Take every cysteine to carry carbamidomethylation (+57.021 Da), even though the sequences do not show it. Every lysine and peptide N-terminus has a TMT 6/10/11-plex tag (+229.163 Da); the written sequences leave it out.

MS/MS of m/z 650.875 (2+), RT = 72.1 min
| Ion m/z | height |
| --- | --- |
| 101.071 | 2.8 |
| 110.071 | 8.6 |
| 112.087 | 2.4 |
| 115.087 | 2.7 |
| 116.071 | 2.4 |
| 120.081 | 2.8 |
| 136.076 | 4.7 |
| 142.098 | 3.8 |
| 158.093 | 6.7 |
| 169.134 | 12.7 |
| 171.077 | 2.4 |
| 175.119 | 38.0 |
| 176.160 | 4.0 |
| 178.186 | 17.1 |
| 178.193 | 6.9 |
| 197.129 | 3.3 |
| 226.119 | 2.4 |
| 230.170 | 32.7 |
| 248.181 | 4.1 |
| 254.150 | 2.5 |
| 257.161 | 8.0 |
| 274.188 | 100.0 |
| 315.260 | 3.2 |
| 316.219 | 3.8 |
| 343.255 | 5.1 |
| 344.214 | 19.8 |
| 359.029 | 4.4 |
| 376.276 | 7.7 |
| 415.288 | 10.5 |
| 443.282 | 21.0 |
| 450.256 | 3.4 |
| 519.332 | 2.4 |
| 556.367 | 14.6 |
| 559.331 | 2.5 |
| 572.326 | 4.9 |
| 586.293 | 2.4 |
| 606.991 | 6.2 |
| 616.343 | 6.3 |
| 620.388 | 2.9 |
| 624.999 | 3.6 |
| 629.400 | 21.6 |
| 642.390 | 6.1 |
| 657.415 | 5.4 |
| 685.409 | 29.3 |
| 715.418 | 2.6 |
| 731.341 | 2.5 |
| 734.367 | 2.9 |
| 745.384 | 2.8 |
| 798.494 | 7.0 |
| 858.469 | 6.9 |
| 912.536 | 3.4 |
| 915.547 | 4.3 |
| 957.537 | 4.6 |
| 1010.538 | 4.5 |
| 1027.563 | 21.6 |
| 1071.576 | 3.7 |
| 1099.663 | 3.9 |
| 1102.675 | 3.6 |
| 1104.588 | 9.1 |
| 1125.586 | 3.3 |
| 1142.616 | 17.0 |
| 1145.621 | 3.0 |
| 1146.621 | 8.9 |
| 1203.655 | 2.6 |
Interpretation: NVLELNDVR, probability 0.99
Elemental formula: C53[13C]4H98N15[15N]O18; Matched intensity: 61%; Cleavages seen: 8 of 8; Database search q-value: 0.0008; Protein: Receptor-type tyrosine-protein phosphatase delta (PTPRD, P23468); Location: 287-295; Protein's organism: Homo sapiens; Order not shown by the fragments: none
Ion assignments: 175.119 y1; 274.188 y2; 616.343 y5; 745.384 y6; 858.469 y7; 957.537 y8; 344.214 b1; 443.282 b2; 556.367 b3; 685.409 b4; 798.494 b5; 912.536 b6; 1027.563 b7; 158.093 y1-NH3; 257.161 y2-NH3; 1010.538 b7-NH3; 316.219 a1; 415.288 a2; 657.415 a4; 112.087 immonium R-NH3; 230.170 intact tag

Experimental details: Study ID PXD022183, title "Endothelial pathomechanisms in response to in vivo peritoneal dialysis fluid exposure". The sample was obtained from Homo sapiens. Digestion enzyme: trypsin. Spectra were acquired by HCD fragmentation; the instrument was Q Exactive.